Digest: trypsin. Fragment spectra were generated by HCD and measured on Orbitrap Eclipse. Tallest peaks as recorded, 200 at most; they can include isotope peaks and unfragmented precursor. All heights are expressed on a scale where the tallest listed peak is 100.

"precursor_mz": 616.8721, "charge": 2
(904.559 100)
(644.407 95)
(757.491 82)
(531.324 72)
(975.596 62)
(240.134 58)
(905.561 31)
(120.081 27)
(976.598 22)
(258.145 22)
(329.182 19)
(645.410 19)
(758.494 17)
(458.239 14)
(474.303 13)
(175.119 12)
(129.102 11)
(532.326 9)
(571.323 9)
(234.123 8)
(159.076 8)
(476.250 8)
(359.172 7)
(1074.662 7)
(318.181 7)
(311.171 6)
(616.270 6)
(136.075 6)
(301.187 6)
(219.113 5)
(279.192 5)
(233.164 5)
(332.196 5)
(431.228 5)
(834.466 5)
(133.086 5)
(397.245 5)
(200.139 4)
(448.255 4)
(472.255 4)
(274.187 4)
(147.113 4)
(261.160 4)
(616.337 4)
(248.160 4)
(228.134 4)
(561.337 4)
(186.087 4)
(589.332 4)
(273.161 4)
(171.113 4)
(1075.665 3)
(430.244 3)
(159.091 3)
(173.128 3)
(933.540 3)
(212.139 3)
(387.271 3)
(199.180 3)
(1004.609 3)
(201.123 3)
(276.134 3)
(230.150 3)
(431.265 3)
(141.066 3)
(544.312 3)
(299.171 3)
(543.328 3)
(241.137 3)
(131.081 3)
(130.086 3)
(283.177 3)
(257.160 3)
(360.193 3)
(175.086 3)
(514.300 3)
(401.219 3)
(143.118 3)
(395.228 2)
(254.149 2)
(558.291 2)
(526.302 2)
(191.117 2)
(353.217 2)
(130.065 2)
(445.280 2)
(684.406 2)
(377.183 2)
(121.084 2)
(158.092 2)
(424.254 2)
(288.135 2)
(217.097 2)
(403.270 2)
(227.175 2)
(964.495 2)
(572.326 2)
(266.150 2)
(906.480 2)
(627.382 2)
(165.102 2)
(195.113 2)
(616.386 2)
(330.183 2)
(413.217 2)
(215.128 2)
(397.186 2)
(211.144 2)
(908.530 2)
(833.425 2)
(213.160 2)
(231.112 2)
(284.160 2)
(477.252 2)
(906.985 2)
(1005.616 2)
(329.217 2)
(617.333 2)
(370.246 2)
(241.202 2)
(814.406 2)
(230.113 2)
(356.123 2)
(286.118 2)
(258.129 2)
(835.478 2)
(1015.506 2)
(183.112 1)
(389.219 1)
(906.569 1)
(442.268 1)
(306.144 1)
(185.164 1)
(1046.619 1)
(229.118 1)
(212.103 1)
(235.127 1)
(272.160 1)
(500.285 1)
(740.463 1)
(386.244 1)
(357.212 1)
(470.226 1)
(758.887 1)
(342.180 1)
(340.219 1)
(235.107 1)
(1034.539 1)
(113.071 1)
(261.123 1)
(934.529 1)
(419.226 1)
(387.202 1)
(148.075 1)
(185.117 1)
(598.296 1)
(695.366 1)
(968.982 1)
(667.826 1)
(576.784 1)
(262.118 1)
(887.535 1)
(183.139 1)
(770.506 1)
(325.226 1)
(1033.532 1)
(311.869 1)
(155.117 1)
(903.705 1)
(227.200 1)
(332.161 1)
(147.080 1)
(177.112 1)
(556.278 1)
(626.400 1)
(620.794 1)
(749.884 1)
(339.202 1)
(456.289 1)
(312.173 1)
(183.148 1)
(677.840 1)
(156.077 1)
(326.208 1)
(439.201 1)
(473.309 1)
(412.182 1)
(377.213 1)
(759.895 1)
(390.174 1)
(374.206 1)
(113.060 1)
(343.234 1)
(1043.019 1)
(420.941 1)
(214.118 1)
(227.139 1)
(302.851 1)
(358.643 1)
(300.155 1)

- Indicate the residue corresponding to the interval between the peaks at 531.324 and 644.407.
  The spacing comes out at 113.083. That corresponds to leucine or isoleucine (L/I), residue mass 113.084.

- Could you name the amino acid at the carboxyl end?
  Arginine, i.e. R.

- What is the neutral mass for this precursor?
  Computed: 1231.730 Da. Method: (m/z − 1.00728) × 2.

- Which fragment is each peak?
  904.56 = y8; 644.41 = y6; 757.49 = y7; 531.32 = y5; 975.60 = y9; 240.13 = b3-H2O; 905.56 = y8 13C; 120.08 = F immonium; 976.60 = y9 13C; 258.15 = b3; 329.18 = b4; 645.41 = y6 13C; 758.49 = y7 13C; 458.24 = b5-H2O; 474.30 = y4; 175.12 = y1; 532.33 = y5 13C; 571.32 = b6-H2O; 159.08 = b2; 476.25 = b5; 1074.66 = y10; 318.18 = internal-VAF; 311.17 = b4-H2O; 301.19 = a4; 219.11 = internal-AF; 233.16 = internal-FI-CO; 332.20 = internal-AFI; 448.26 = a5; 274.19 = y2; 261.16 = internal-FI; 561.34 = a6; 589.33 = b6; 171.11 = internal-VA; 1075.67 = y10 13C; 173.13 = internal-TV-CO; 387.27 = y3; 199.18 = internal-II-CO; 201.12 = internal-TV; 230.15 = a3; 431.27 = internal-VAFI; 141.07 = b2-H2O; 241.14 = b3-H2O 13C; 131.08 = a2; 257.16 = y2-NH3; 514.30 = y5-NH3; 143.12 = internal-VA-CO; 254.15 = internal-TVA-H2O; 191.12 = internal-AF-CO; 445.28 = internal-AFII; 684.41 = b7-H2O; 121.08 = F immonium 13C; 158.09 = y1-NH3; 227.18 = internal-II; 572.33 = b6-H2O 13C; 627.38 = y6-NH3; 330.18 = b4 13C; 213.16 = internal-LV; 477.25 = b5 13C; 370.25 = y3-NH3; 183.11 = internal-TV-H2O; 906.57 = y8 13C2; 185.16 = internal-LV-CO; 272.16 = internal-TVA; 740.46 = y7-NH3; 357.21 = internal-GSLV; 419.23 = internal-TVAF; 887.54 = y8-NH3; 626.40 = y6-H2O; 456.29 = y4-H2O; 312.17 = b4-H2O 13C

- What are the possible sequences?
  * GTVAFIIGSLVR	0.99
Probably co-isolated: NFQFDFLRPQHSLFQYFTK (4+), giving 147.11 = y1; 248.16 = y2; 262.12 = b2; 390.17 = b3; 395.23 = y3; 558.29 = y4; 1033.53 = y8